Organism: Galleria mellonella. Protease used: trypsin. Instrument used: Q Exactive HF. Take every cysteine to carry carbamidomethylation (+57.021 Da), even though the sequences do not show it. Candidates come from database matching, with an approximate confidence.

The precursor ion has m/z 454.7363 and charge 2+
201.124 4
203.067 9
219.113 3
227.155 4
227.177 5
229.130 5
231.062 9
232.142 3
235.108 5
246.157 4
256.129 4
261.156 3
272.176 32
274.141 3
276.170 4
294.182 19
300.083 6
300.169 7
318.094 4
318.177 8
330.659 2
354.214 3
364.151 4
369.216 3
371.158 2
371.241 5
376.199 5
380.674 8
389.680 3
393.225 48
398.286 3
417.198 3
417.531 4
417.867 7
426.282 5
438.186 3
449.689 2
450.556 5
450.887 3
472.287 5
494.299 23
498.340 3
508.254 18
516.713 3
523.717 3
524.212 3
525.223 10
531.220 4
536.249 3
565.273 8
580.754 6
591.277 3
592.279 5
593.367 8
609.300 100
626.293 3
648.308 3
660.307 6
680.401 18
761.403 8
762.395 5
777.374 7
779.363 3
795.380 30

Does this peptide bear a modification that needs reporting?
The answer is no.

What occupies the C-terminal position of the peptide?
R = arginine.

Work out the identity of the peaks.
y2 (246.157), y3 (393.225), y4 (508.254), y5 (609.300), y6 (795.380), b2 (300.169), y2-17 (229.130), y3-17 (376.199), y5-17 (592.279), y6-18 (777.374), y6-17(2+) (389.680), a2 (272.176), internal FA (219.113), internal TDF (364.151)

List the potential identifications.
LWTDFAR
Probability correct: 98%

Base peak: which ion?
Peak at m/z 609.300, assigned y5: the last 5 residues (TDFAR), charge 1+.